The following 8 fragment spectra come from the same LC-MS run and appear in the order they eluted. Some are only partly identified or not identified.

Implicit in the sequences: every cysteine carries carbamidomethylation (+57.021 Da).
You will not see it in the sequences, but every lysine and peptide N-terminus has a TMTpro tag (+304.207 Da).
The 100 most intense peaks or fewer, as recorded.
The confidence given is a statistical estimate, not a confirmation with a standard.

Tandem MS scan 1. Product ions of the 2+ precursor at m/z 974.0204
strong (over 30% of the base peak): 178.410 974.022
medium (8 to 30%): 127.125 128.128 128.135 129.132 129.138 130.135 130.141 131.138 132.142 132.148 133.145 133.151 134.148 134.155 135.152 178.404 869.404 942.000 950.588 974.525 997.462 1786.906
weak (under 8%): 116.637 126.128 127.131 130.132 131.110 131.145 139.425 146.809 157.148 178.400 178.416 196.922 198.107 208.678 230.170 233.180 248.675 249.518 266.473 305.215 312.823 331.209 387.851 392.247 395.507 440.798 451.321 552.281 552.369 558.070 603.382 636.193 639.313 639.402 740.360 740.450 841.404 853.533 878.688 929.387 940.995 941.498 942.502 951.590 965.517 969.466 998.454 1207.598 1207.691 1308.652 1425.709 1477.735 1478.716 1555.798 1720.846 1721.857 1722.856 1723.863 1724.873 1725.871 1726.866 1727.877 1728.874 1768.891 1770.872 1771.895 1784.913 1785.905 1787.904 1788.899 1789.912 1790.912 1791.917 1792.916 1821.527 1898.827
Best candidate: SCSTEQPLTSTK (prob. 99%)
Ions assigned:
126.128  reporter
127.125  reporter
127.131  reporter
128.128  reporter
128.135  reporter
129.132  reporter
129.138  reporter
130.132  reporter
130.135  reporter
130.141  reporter
131.138  reporter
131.145  reporter
132.142  reporter
132.148  reporter
133.145  reporter
133.151  reporter
134.148  reporter
134.155  reporter
135.152  reporter
305.215  cleaved tag
392.247  b1
451.321  y1
552.281  b2
552.369  y2
639.313  b3
639.402  y3
740.360  b4
740.450  y4
841.404  a5
853.533  y5
869.404  b5
950.588  y6
951.590  y6 M+1
965.517  p-NH3++
969.466  a6
974.022  p++
974.525  p++ M+1
997.462  b6
1207.598  b8
1207.691  y8
1308.652  b9
1478.716  b11-H2O
1555.798  y11

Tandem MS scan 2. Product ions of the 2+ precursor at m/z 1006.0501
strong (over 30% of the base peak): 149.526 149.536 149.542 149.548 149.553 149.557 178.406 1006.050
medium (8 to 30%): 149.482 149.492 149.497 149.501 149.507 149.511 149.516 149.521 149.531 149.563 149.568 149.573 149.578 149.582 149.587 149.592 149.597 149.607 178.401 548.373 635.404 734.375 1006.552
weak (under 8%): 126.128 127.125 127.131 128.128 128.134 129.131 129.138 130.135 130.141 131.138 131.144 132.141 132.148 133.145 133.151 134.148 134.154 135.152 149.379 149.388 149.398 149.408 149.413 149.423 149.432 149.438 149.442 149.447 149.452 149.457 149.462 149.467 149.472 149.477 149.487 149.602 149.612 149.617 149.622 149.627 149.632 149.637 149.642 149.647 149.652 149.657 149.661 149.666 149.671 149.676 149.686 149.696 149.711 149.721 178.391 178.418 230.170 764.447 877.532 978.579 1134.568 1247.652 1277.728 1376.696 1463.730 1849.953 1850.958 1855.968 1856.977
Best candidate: GGGSGNPTTTIESPK (prob. 90%)
Ions assigned:
126.128  reporter
127.125  reporter
127.131  reporter
128.128  reporter
128.134  reporter
129.131  reporter
129.138  reporter
130.135  reporter
130.141  reporter
131.138  reporter
131.144  reporter
132.141  reporter
132.148  reporter
133.145  reporter
133.151  reporter
134.148  reporter
134.154  reporter
135.152  reporter
548.373  y2
635.404  y3
734.375  b6
764.447  y4
877.532  y5
978.579  y6
1006.050  p++
1006.552  p++ M+1
1134.568  b10
1247.652  b11
1277.728  y9
1376.696  b12
1463.730  b13

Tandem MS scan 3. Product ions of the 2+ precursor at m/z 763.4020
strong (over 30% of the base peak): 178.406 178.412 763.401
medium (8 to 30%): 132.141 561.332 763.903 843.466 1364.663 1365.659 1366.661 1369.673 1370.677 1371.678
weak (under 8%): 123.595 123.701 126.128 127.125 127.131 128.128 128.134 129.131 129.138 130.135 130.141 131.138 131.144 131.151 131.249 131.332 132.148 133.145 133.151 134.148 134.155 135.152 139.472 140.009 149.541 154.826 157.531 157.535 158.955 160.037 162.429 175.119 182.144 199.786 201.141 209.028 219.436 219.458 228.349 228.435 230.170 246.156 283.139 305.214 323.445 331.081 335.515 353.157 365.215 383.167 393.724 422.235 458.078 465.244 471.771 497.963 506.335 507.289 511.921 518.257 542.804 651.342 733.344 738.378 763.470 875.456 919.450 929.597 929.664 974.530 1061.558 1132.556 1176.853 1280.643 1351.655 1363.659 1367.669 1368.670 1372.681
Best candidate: CSVSLSNVEAR (prob. 90%)
Ions assigned:
126.128  reporter
127.125  reporter
127.131  reporter
128.128  reporter
128.134  reporter
129.131  reporter
129.138  reporter
130.135  reporter
130.141  reporter
131.138  reporter
131.144  reporter
131.151  reporter
132.141  reporter
132.148  reporter
133.145  reporter
133.151  reporter
134.148  reporter
134.155  reporter
135.152  reporter
175.119  y1
246.156  y2
305.214  cleaved tag
465.244  b1
651.342  b3
738.378  b4
763.401  p++
763.903  p++ M+1
875.456  y8
974.530  y9
1061.558  y10
1280.643  b9

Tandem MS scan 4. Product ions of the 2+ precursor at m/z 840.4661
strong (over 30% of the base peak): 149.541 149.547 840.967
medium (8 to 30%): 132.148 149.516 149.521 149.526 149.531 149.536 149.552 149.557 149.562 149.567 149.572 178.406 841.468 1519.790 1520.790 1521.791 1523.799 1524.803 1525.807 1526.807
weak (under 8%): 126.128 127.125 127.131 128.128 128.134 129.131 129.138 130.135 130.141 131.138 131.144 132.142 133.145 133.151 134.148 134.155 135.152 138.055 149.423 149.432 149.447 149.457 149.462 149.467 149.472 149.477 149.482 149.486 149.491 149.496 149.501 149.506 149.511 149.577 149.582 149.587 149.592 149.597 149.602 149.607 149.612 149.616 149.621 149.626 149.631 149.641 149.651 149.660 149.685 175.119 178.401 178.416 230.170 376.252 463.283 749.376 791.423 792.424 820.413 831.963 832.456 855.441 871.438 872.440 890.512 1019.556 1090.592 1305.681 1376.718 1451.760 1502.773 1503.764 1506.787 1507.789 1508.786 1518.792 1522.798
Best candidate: ASQAEISSLQSVR (prob. 90%)
Ions assigned:
126.128  reporter
127.125  reporter
127.131  reporter
128.128  reporter
128.134  reporter
129.131  reporter
129.138  reporter
130.135  reporter
130.141  reporter
131.138  reporter
131.144  reporter
132.142  reporter
132.148  reporter
133.145  reporter
133.151  reporter
134.148  reporter
134.155  reporter
135.152  reporter
175.119  y1
376.252  b1
463.283  b2
791.423  b5
792.424  b5 M+1

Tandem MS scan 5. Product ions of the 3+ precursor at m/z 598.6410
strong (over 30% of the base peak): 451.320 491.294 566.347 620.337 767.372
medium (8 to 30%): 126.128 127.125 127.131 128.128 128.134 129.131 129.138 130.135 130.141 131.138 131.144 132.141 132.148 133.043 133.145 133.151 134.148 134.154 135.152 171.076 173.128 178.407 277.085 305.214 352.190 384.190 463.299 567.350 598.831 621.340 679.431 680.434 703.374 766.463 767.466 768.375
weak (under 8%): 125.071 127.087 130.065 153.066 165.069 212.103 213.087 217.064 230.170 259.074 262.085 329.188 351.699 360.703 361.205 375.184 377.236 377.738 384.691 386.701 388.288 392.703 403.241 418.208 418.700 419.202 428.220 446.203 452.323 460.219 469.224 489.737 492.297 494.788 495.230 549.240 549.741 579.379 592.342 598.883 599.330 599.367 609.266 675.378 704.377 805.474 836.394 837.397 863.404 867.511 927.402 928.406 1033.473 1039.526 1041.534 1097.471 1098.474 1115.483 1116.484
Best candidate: WEM[Oxidation]CTSIDK (prob. 99%)
Ions assigned:
126.128  reporter
127.125  reporter
127.131  reporter
128.128  reporter
128.134  reporter
129.131  reporter
129.138  reporter
130.135  reporter
130.141  reporter
131.138  reporter
131.144  reporter
132.141  reporter
132.148  reporter
133.043  immonium C(cam)
133.145  reporter
133.151  reporter
134.148  reporter
134.154  reporter
135.152  reporter
259.074  int EM[Oxidation]-H2O
262.085  int CT
277.085  int EM[Oxidation]
305.214  cleaved tag
451.320  y1
452.323  y1 M+1
463.299  a1
491.294  b1
492.297  b1 M+1
566.347  y2
567.350  y2 M+1
592.342  a2
620.337  b2
621.340  b2 M+1
679.431  y3
680.434  y3 M+1
703.374  b3-CH4SO
704.377  b3-CH4SO M+1
766.463  y4
767.372  b3
767.466  y4 M+1
768.375  b3 M+1
863.404  b4-CH4SO
867.511  y5
927.402  b4
928.406  b4 M+1
1097.471  b6-H2O
1098.474  b6-H2O M+1
1115.483  b6
1116.484  b6 M+1

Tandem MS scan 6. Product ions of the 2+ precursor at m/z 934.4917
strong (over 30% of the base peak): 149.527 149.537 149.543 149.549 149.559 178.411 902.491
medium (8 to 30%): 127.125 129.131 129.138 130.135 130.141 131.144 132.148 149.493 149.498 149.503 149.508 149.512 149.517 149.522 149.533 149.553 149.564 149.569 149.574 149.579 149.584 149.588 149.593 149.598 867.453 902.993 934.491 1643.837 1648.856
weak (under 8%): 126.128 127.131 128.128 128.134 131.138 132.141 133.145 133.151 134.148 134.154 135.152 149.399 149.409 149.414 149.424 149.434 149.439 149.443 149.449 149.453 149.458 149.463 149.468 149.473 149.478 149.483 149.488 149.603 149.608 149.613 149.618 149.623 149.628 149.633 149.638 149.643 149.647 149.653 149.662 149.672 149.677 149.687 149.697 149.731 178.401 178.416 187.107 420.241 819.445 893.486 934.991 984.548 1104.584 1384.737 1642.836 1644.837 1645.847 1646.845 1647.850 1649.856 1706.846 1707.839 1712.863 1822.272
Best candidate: DLSAENGLESLM[Oxidation]LR (prob. 60%); or another sequence or form (prob. 40%)
Ions assigned:
126.128  reporter
127.125  reporter
127.131  reporter
128.128  reporter
128.134  reporter
129.131  reporter
129.138  reporter
130.135  reporter
130.141  reporter
131.138  reporter
131.144  reporter
132.141  reporter
132.148  reporter
133.145  reporter
133.151  reporter
134.148  reporter
134.154  reporter
135.152  reporter
420.241  b1
902.491  p-CH4SO++
902.993  p-CH4SO++ M+1
934.491  p++
934.991  p++ M+1
984.548  y9-CH4SO
1104.584  b8
1384.737  y13-CH4SO

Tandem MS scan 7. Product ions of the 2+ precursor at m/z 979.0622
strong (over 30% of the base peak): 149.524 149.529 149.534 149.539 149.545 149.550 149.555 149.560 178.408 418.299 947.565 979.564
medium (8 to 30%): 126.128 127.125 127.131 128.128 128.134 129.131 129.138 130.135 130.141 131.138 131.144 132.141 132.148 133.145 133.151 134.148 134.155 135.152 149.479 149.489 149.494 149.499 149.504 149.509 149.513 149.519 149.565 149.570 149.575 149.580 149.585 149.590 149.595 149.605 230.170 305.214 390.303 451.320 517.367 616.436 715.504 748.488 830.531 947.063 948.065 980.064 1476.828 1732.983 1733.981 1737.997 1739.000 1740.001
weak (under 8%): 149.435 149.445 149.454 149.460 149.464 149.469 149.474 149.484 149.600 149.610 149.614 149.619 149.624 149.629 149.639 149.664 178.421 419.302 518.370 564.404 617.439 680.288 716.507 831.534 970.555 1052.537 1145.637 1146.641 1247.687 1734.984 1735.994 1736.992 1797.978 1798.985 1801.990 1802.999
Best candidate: IVVVDEADTM[Oxidation]LK (prob. 90%)
Ions assigned:
126.128  reporter
127.125  reporter
127.131  reporter
128.128  reporter
128.134  reporter
129.131  reporter
129.138  reporter
130.135  reporter
130.141  reporter
131.138  reporter
131.144  reporter
132.141  reporter
132.148  reporter
133.145  reporter
133.151  reporter
134.148  reporter
134.155  reporter
135.152  reporter
305.214  cleaved tag
390.303  a1
418.299  b1
419.302  b1 M+1
451.320  y1
517.367  b2
518.370  b2 M+1
564.404  y2
616.436  b3
617.439  b3 M+1
715.504  b4
716.507  b4 M+1
748.488  y4-CH4SO
830.531  b5
831.534  b5 M+1
947.063  p-CH4SO++
970.555  p-NH3++
1145.637  b8
1146.641  b8 M+1

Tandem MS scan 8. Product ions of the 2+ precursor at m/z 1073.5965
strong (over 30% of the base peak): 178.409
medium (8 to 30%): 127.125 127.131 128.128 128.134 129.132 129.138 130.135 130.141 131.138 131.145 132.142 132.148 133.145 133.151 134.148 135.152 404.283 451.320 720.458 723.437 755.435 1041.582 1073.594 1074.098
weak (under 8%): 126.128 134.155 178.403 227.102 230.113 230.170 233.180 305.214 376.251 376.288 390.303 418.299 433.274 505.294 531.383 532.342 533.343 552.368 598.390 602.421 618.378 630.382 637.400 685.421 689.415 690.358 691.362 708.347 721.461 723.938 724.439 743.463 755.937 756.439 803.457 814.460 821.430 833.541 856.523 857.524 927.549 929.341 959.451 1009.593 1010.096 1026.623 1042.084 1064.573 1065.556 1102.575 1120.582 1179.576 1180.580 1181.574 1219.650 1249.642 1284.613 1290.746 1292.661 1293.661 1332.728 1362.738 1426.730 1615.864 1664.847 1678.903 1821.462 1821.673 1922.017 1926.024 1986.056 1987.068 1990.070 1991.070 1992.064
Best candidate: AELANSTEVLESFK (prob. 90%)
Ions assigned:
126.128  reporter
127.125  reporter
127.131  reporter
128.128  reporter
128.134  reporter
129.132  reporter
129.138  reporter
130.135  reporter
130.141  reporter
131.138  reporter
131.145  reporter
132.142  reporter
132.148  reporter
133.145  reporter
133.151  reporter
134.148  reporter
134.155  reporter
135.152  reporter
305.214  cleaved tag
376.251  b1
451.320  y1
505.294  b2
598.390  y2
618.378  b3
685.421  y3
689.415  b4
803.457  b5
814.460  y4
927.549  y5
1009.593  y6-NH3
1026.623  y6
1073.594  p++
1074.098  p++ M+1
1102.575  b8-H2O
1120.582  b8
1219.650  b9
1332.728  b10

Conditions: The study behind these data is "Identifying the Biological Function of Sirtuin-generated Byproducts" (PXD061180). Sample origin: Homo sapiens. The protease here was trypsin. Mass spectrometer Orbitrap Fusion Lumos, fragmentation HCD.